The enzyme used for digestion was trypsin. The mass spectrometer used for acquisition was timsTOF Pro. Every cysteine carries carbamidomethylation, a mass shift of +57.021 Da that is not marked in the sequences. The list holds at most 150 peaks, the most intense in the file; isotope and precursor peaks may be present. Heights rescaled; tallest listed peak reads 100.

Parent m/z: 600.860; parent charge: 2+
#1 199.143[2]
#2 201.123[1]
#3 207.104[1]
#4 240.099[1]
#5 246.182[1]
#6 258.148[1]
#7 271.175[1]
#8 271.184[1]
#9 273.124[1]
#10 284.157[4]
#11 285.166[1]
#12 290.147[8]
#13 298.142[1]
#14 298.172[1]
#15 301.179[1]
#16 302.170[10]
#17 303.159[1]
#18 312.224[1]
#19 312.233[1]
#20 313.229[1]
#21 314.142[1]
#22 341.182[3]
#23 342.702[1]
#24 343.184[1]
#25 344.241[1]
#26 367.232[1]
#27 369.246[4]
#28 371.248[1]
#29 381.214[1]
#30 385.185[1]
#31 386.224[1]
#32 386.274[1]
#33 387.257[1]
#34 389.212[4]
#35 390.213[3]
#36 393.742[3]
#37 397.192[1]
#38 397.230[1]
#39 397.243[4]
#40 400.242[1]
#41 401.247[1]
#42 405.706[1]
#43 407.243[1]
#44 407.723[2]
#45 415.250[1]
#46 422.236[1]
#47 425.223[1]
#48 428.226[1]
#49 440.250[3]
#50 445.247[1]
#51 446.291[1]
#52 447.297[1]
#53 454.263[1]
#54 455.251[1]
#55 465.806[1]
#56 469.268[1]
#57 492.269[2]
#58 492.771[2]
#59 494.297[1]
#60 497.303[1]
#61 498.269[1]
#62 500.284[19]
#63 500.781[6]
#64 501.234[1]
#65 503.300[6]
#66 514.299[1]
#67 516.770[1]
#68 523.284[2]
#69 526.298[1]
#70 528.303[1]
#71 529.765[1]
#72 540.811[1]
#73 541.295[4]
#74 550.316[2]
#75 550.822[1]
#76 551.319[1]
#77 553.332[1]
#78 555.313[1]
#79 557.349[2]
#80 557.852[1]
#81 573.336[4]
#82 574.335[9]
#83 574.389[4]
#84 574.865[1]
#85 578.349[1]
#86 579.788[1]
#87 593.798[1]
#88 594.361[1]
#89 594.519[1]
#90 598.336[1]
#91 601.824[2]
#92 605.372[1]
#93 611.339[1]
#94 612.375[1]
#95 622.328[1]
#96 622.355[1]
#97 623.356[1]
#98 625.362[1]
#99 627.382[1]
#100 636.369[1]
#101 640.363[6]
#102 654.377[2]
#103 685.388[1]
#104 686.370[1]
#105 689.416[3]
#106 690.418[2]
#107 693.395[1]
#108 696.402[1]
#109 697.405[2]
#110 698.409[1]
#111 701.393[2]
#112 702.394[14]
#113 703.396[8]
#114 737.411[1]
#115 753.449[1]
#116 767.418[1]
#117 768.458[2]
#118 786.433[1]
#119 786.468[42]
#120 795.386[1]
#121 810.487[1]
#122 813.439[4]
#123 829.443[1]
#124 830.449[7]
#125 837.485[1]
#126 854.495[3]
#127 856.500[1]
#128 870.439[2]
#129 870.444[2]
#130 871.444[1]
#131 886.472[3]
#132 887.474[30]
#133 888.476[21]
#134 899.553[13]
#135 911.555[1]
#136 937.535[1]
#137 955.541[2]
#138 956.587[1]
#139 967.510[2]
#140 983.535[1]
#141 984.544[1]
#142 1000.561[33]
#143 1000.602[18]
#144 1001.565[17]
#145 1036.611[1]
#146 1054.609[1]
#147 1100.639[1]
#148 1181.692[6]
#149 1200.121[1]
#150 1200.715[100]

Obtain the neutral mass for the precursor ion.
1199.705 Da [(m/z − 1.00728) × 2].

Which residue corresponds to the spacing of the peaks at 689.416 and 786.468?
The two peaks differ by 97.052; this matches proline (P), residue mass 97.053.

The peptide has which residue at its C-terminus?
Lysine (K)

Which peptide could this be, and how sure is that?
  SITLPDKVTVK (very high)

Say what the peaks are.
1200.715 parent, 786.468 y7, 1000.602 y9, 899.553 y8, 302.170 b3, 640.363 int(PDKVTV), 284.157 b3-18, 541.295 int(PDKVT), 574.389 y5, 397.243 b4-18, 440.250 int(PDKV), 341.182 int(PDK), 689.416 y6, 854.495 b8, 393.742 y7^2+, 768.458 y7-18, 955.541 b9, 690.418 y6 13C, 557.349 y10^2+, 737.411 b7-18, 201.123 b2, 937.535 b9-18, 246.182 y2, 1054.609 b10, 446.291 y4, 415.250 b4, 387.257 a4, 494.297 b5-18, 1036.611 b10-18, 469.268 b9-18^2+, 557.852 y10^2+ 13C, 447.297 y4 13C, 454.263 int(LPDK)
Looks chimeric with: VVIGQQALVDR, 2+, precursor 599.35. Ions: 199.143 b2, 290.147 y2, 369.246 b4, 389.212 y3, 497.303 b5, 573.336 y5, 625.362 b6, 696.402 b7, 701.393 y6, 886.472 y8